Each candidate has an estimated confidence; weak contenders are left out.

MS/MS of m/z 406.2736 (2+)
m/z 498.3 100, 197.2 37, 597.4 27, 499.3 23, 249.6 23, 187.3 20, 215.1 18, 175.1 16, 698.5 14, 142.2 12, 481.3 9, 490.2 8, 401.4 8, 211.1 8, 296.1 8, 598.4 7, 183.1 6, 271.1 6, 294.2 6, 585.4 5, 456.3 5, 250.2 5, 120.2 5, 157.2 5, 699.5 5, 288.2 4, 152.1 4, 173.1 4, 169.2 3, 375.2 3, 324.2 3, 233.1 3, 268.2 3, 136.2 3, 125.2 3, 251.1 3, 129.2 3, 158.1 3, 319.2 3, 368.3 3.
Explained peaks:
157.2	y1-H2O
175.1	y1
187.3	a2
197.2	b2-H2O
215.1	b2
249.6	y4++
271.1	y2-NH3
288.2	y2
296.1	b3-H2O
401.4	y3
481.3	y4-NH3
498.3	y4
499.3	y4 M+1
597.4	y5
598.4	y5 M+1
698.5	y6
699.5	y6 M+1
Rank 1: LTVPLIR
Posterior probability: 99%
PTMs: none
Elemental formula: C38H70N10O9
Error: -0.1 ppm
Bond coverage: 6 of 6
Measured neutral mass: 810.533 Da

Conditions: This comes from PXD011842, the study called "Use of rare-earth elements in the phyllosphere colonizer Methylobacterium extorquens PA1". The sample was prepared from Methylorubrum extorquens PA1. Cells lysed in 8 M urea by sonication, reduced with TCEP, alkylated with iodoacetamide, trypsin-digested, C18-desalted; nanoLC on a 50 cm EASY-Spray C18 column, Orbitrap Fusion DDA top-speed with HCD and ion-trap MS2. The protease used was trypsin. Setup: Orbitrap Fusion, HCD. Low-resolution MS/MS; allow 0.5 m/z on fragment masses.